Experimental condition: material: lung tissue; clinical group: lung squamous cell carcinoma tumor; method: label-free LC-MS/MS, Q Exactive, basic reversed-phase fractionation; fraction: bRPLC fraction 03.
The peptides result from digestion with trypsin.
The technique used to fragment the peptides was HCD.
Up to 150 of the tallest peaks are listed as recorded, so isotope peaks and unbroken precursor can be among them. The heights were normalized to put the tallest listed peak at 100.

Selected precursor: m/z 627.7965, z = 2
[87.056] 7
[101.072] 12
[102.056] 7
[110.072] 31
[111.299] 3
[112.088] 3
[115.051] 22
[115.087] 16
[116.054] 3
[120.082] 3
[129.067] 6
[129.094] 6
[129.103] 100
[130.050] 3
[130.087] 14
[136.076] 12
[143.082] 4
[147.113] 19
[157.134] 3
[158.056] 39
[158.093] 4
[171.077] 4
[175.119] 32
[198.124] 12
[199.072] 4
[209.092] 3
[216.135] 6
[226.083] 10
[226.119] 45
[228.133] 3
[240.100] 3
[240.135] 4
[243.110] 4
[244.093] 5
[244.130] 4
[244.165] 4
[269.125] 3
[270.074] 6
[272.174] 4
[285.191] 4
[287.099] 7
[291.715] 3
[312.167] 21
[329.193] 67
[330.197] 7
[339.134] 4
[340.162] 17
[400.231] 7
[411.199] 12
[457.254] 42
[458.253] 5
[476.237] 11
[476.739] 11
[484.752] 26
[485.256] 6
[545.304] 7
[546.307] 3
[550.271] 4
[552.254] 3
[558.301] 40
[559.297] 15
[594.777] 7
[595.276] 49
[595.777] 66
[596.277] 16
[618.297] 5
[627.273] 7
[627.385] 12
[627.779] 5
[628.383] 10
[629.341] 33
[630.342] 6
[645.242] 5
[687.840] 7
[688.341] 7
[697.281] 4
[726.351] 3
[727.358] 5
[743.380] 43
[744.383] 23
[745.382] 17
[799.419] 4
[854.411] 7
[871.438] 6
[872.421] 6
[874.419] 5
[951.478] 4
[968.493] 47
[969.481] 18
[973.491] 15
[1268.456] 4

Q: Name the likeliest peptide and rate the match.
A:
1. (+43.01)-NEPQNATGAPGR - 0.99

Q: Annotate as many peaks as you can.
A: 87.056 is immonium N; 101.072 is immonium Q; 102.056 is immonium E; 112.088 is immonium R-NH3; 158.056 is b1; 158.093 is y1-NH3; 175.119 is y1; 226.119 is internal GAP; 270.074 is b2-NH3; 287.099 is b2; 312.167 is y3-NH3; 329.193 is y3; 330.197 is y3 isotope; 340.162 is internal PQN; 400.231 is y4; 411.199 is internal PQNA; 457.254 is y5; 458.253 is y5 isotope; 476.237 is y10-NH3 2+; 476.739 is y10-NH3 2+ isotope; 484.752 is y10 2+; 485.256 is y10 2+ isotope; 558.301 is y6; 726.351 is y8-NH3; 743.380 is y8; 744.383 is y8 isotope; 745.382 is y8 2nd isotope; 854.411 is y9-NH3; 871.438 is y9; 968.493 is y10